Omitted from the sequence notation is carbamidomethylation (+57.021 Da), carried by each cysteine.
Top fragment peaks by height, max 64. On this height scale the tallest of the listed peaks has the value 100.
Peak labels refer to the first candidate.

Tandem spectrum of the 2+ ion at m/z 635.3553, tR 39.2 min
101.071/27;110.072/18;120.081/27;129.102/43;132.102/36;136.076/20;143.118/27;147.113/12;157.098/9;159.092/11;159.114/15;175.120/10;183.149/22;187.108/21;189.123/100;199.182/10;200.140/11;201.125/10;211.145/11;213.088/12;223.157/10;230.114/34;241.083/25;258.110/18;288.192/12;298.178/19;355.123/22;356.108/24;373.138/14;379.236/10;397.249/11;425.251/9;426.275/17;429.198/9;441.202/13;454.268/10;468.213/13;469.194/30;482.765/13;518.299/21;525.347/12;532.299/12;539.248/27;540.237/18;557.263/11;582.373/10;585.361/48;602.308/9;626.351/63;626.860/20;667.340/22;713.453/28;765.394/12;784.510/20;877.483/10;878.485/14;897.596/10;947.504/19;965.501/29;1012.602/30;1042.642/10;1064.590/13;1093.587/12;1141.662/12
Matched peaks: 101.071 = a1, 129.102 = int. VG-CO, 132.102 = y1, 157.098 = int. VG, 159.114 = int. SV-CO, 183.149 = int. PL-CO, 187.108 = int. SV, 189.123 = y2, 200.140 = int. AK, 201.125 = int. LS, 211.145 = int. PL, 230.114 = a2, 241.083 = b2-NH3, 258.110 = b2, 288.192 = y3, 298.178 = int. PLS, 355.123 = b3-H2O, 356.108 = b3-NH3, 373.138 = b3, 426.275 = int. KPLS, 429.198 = int. EDLA, 454.268 = int. PLSVG, 468.213 = b4-H2O, 469.194 = b4-NH3, 482.765 = b9-H2O++, 532.299 = b10-H2O++, 539.248 = b5-H2O, 540.237 = b5-NH3, 557.263 = b5, 585.361 = y6, 626.351 = precursor-H2O++, 667.340 = b6-H2O, 713.453 = y7, 877.483 = b8-H2O, 965.501 = b9-NH3, 1012.602 = y10, 1141.662 = y11
Hits: {"QEDLAKPLSVGL": 0.99}
PTMs: none
Calculated mass: 1268.6976 Da
Bonds covered: 8 of 11

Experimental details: Sample source (organism): Homo sapiens. The peptide ions were fragmented by HCD.